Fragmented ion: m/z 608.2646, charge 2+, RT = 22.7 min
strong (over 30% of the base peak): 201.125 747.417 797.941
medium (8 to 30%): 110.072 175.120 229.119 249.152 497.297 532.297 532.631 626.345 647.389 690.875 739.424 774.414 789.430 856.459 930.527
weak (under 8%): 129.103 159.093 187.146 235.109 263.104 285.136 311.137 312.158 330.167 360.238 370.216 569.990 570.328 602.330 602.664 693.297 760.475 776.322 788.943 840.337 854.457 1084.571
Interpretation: DFIM(+15.99)ENMSGR (confidence 0.90)
Share of listed intensity explained: 7%
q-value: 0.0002
Source protein: Ketol-acid reductoisomerase (NADP(+)) (ilvC, A0A4P6I1G9)
Position in protein: 289-298
Precursor neutral mass: 1214.515 Da
Matched peaks:
- y_1, 175.120
- y_6, 693.297
- y_7, 840.337
- b_2, 263.104
- a_2, 235.109
Probably mixed in: DLTIERLQDIEHGKR (3+, m/z 608.34): b_2 229.119, b_3 330.167, y_3 360.238, y_4 497.297, y_6 739.424

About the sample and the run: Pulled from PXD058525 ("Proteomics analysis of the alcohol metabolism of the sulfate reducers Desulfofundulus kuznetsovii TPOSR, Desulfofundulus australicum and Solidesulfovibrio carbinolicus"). Recorded for this sample: material: cells; genotype: wild type; treatment: electron donor: ethanol; dose: 20 mM; medium: sulfate basal medium with cobalt and vitamin B12; time: mid-exponential phase. Protein cleavage by trypsin. The peptide ions were fragmented by HCD; the mass spectrometer was Orbitrap Exploris 480.